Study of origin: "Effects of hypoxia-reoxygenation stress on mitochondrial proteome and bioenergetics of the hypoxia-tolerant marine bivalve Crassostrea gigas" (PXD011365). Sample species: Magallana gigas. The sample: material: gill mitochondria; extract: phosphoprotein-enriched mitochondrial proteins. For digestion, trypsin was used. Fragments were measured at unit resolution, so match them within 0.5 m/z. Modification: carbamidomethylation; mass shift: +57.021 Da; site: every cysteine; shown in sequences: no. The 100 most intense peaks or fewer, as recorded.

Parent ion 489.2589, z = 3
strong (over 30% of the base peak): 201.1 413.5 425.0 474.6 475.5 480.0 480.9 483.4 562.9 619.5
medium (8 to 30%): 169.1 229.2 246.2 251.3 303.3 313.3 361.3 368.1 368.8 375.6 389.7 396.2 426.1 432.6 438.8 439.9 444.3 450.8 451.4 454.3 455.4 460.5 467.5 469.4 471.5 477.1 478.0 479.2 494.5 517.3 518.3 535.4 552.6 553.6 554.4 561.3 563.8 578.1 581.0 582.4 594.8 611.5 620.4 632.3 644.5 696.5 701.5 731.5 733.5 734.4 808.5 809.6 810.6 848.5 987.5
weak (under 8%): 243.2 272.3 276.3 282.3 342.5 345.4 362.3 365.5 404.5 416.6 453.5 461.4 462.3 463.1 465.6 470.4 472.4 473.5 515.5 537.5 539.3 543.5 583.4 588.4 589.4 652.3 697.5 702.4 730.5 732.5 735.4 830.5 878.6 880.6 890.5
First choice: DLLHPSLEEEKR
Posterior probability: 99%
PTMs: none
Theoretical neutral mass: 1464.7573 Da
Matched intensity: 27%
Cleavages seen: 6 of 11
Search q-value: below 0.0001
Stretches of unproven order: D1-L2, S6-E8, K11-R12
Fragment matches: 303.3 = y2, 561.3 = y4, 890.5 = y7, 987.5 = y8, 494.5 = y8^2+, 562.9 = y9^2+, 619.5 = y10^2+, 413.5 = y10^3+, 229.2 = b2, 479.2 = b4, 453.5 = b8^2+, 582.4 = b10^2+, 201.1 = a2, 483.4 = prec-H2O^3+